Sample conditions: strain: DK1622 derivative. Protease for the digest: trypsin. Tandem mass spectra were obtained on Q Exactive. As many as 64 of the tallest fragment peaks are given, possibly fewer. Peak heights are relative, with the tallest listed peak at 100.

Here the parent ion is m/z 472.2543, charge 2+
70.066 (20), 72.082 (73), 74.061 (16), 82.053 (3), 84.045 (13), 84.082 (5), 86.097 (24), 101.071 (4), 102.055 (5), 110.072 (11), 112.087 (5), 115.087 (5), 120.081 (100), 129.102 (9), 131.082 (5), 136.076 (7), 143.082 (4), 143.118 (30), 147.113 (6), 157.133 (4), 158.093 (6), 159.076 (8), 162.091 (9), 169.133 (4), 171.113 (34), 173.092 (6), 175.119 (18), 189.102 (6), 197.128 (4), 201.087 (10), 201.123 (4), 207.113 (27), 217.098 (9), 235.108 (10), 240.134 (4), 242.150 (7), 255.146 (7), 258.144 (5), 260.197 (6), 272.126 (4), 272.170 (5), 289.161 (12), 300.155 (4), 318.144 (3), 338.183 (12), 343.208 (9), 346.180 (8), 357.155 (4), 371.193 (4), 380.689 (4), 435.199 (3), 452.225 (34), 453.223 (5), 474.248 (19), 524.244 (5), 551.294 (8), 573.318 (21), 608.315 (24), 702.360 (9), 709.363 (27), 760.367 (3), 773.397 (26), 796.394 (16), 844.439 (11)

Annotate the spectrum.
y1 at 175.119, y2 at 272.170, y3 at 343.208, y4 at 474.248, y5 at 573.318, y6 at 702.360, y7 at 773.397, y8 at 844.439, b2 at 171.113, b3 at 242.150, b4 at 371.193, y1-NH3 at 158.093, y2-NH3 at 255.146, a2 at 143.118, internal-AAE at 272.126, internal-AEV at 300.155, immonium P at 70.066, immonium V at 72.082, immonium E-H2O at 84.045, immonium E at 102.055, immonium R-NH3 at 112.087

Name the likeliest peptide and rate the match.
VAAEVMAPR
Reliability: firm
Other possibilities: none
Another precursor seems to contribute: FSTGVYGGR (2+, m/z 472.23): b2 at 235.108, y3 at 289.161, y4 at 452.225, y5 at 551.294, y6 at 608.315, y7 at 709.363, y8 at 796.394